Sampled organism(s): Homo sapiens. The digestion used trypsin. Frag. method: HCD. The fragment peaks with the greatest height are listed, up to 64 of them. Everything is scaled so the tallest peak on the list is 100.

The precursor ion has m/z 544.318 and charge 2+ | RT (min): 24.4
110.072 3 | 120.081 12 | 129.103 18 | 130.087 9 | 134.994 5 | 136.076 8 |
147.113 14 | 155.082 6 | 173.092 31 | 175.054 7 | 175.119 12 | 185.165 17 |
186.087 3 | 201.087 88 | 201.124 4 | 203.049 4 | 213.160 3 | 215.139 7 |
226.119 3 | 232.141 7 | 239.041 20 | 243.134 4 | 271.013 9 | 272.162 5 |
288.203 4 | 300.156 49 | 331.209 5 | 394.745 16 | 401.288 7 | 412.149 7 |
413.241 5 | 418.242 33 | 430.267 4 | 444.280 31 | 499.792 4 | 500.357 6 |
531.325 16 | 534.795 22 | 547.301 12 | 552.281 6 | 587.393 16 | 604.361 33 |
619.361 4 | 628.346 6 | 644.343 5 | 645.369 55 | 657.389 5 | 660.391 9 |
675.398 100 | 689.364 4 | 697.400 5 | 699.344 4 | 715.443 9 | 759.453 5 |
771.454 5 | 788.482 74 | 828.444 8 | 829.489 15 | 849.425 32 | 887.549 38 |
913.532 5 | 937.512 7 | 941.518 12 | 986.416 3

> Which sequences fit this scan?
{"AEVIAGRMLK": "99%"}

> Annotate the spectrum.
675.398 y6, 201.087 b2, 788.482 y7, 300.156 b3, 887.549 y8, 604.361 y5, 444.280 y8++, 173.092 a2, 129.103 y1-H2O, 185.165 int. VI-CO, 394.745 y7++, 147.113 y1, 941.518 b9, 130.087 y1-NH3, 828.444 b8, 413.241 b4, 697.400 b7, 272.162 a3, 913.532 a9, 771.454 y7-NH3, 499.792 y9-H2O++, 213.160 int. VI

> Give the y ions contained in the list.
y1, y5, y6, y7 and y8.

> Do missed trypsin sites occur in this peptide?
Cleavage was missed after R7, for a total of 1.